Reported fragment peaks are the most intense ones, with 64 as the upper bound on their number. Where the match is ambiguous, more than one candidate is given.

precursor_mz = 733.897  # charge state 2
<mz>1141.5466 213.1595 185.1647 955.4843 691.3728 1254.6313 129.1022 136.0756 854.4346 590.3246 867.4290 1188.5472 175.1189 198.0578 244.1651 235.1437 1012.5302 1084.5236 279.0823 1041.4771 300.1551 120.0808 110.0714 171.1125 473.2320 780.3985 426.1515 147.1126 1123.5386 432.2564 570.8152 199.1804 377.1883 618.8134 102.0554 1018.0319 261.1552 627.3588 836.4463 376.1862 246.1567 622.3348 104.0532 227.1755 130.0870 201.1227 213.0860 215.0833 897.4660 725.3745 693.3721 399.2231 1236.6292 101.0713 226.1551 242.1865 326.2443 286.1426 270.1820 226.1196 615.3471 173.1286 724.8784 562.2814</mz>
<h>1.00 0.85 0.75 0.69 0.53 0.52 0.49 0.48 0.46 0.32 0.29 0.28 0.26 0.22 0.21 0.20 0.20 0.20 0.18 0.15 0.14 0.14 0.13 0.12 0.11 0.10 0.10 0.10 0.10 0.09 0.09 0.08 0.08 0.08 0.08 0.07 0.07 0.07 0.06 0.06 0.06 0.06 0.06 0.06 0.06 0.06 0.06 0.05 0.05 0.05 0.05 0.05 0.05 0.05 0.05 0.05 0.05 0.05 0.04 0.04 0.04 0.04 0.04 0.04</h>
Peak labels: y1 at 175.1189, y2 at 246.1567, y4 at 432.2564, y6 at 590.3246, y7 at 691.3728, y8 at 854.4346, y9 at 955.4843, y10 at 1084.5236, y11 at 1141.5466, y12 at 1254.6313, b2 at 213.1595, b3 at 326.2443, y11-H2O at 1123.5386, y12-H2O at 1236.6292, y12-H2O²⁺ at 618.8134, a2 at 185.1647, internal LG at 171.1125, internal LL-CO at 199.1804, internal LL at 227.1755, internal LGE at 300.1551, E immonium at 102.0554, Y immonium at 136.0756
Peptide call: VLLGETYTGTSVAR
Posterior probability: 0.99
Chemical formula: C64H107N17O22 | Calculated mass: 1465.7777 Da | Intensity explained: 61% | Cleavages seen: 10 of 13 | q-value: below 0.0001

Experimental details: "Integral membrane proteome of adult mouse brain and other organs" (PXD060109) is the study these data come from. The sample originates from Mus musculus. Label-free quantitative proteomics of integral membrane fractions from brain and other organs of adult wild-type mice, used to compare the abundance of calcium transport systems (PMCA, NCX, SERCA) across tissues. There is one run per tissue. Conditions of this sample: genotype: wild type; material: lung; extract: integral membrane fraction (carbonate-extracted); time: adult. Enzymatic digestion was performed using trypsin.